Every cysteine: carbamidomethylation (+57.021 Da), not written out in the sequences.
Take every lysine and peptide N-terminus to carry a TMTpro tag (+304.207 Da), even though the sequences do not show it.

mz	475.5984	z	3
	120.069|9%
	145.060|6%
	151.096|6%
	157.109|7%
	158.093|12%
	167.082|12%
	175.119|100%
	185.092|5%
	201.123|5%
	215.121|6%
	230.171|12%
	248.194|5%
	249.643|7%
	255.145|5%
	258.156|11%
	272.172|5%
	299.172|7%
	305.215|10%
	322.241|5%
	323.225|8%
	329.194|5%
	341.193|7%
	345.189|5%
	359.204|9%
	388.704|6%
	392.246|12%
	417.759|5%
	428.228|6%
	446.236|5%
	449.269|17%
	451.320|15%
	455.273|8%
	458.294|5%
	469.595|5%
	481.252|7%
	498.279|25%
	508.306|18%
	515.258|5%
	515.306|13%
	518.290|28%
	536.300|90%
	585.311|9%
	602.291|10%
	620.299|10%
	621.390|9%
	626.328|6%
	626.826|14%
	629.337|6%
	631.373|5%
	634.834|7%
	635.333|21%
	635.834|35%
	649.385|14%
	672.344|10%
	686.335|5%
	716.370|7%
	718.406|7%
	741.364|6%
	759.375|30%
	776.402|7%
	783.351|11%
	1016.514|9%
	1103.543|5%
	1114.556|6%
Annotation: 175.119 (y1), 515.306 (y4), 258.156 (y4++), 345.189 (y6++), 776.402 (y7), 388.704 (y7++), 392.246 (b1), 449.269 (b2), 536.300 (b3), 649.385 (b4), 157.109 (y1-H2O), 158.093 (y1-NH3), 498.279 (y4-NH3), 249.643 (y4-NH3++), 585.311 (y5-NH3), 672.344 (y6-NH3), 759.375 (y7-NH3), 1016.514 (y10-NH3), 518.290 (b3-H2O), 631.373 (b4-H2O), 718.406 (b5-H2O), 508.306 (a3), 621.390 (a4), 469.595 (p-H2O+++), 145.060 (internal GS), 167.082 (internal SP-H2O), 185.092 (internal SP), 201.123 (internal SI), 341.193 (internal PSR), 428.228 (internal SPSR), 305.215 (cleaved tag)
Top hit: SGSISSSPSRR
Posterior probability: 0.99
Mass error: +2.1 ppm
Intensity explained: 64%
Backbone bonds with an ion: 7 of 10
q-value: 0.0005
Taxon: Mus musculus
Measured neutral mass: 1423.773 Da
Order taken from the database: P8-R10

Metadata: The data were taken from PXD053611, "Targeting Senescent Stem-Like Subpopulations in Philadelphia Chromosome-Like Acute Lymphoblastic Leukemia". Sample organism: Mus musculus. Recorded for this sample: run type: fraction series; material: leukemia cells from xenograft; health: CRLF2-rearranged Ph-like B-cell acute lymphoblastic leukemia; treatment: ruxolitinib in vivo; extract: TiO2 phosphopeptide enrichment; mixed channels: ruxolitinib 0, 3, 7, 28, 56 days in two xenograft models; fraction: 10. The enzyme used for digestion was trypsin. Acquisition: HCD on Q Exactive HF.